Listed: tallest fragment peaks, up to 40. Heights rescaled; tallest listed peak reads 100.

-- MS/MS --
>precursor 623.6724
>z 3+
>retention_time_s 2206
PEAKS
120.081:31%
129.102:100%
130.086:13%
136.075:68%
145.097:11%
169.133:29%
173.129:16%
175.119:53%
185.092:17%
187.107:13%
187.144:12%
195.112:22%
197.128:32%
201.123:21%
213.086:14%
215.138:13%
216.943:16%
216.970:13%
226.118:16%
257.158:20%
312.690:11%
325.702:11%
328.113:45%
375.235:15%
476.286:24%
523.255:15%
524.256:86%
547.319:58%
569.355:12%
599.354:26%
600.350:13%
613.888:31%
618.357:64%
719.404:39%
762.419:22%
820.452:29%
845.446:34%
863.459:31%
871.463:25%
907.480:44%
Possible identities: {"KTLAGGAYTVSTTAATTVR": "99%"}
Modified residues: none
Elemental formula: C80H137N23O28
Monoisotopic mass: 1868.0003 Da
Mass error: -2.7 ppm
Intensity explained: 56%
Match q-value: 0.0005
Precursor neutral mass: 1867.995 Da
Fragment matches: 175.119 = y1, 375.235 = y3, 476.286 = y4, 547.319 = y5, 618.357 = y6, 719.404 = y7, 820.452 = y8, 907.480 = y9, 599.354 = b7, 762.419 = b8, 863.459 = b9, 257.158 = y2-NH3, 600.350 = y6-H2O, 845.446 = b9-H2O, 173.129 = TV-CO internal, 187.107 = VS internal, 187.144 = TL-CO internal, 197.128 = TL-H2O internal, 201.123 = TV internal, 215.138 = TL internal, 136.075 = Imm-Y

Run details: Enzyme used for proteolysis: trypsin. The spectra come from Q Exactive, and fragmentation was by HCD.